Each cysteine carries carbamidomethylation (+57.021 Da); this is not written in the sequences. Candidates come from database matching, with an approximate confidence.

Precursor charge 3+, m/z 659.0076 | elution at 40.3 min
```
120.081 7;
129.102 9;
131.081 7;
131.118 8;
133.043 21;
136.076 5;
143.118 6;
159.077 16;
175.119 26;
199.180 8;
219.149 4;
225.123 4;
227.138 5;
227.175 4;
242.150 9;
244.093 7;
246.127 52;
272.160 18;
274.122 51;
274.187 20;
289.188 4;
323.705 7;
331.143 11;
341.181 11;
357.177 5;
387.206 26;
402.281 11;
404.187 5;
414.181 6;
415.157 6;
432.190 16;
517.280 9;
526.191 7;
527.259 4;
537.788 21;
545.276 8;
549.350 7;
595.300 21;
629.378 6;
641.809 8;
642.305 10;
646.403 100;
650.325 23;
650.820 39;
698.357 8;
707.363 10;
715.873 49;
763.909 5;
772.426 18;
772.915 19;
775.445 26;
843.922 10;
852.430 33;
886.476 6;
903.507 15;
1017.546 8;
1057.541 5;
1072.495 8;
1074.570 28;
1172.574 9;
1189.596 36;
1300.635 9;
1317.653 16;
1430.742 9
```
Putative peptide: TGICLLQDGNQEPFKVR, 99%
Elemental formula: C85H139N25O27S
Calculated monoisotopic mass: 1973.9993 Da
Share of listed intensity explained: 85%
Residues whose order the peaks leave open: T1-G2
Explained peaks:
- 120.081: imm. F
- 131.081: a2
- 133.043: imm. C(cam)
- 159.077: b2
- 175.119: y1
- 199.180: internal-LL-CO
- 227.175: internal-LL
- 242.150: internal-LQ
- 244.093: internal-QD
- 246.127: internal-IC-CO
- 272.160: b3
- 274.122: internal-IC
- 274.187: y2
- 323.705: y5 2+
- 331.143: internal-GIC
- 357.177: internal-LQD
- 387.206: internal-ICL
- 402.281: y3
- 414.181: b4-H2O
- 415.157: internal-QDGN
- 432.190: b4
- 517.280: a5
- 527.259: b5-H2O
- 537.788: y9 2+
- 545.276: b5
- 549.350: y4
- 595.300: y10 2+
- 629.378: y5-NH3
- 646.403: y5
- 650.325: y11-H2O 2+
- 650.820: y11-NH3 2+
- 707.363: y12-NH3 2+
- 715.873: y12 2+
- 775.445: y6
- 843.922: y14-NH3 2+
- 852.430: y14 2+
- 886.476: y7-NH3
- 903.507: y7
- 1017.546: y8
- 1057.541: y9-NH3
- 1074.570: y9
- 1172.574: y10-NH3
- 1189.596: y10
- 1300.635: y11-NH3
- 1317.653: y11
- 1430.742: y12

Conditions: The sample: run type: standard. For these spectra the fragmentation method was HCD. Source: synthetic peptides.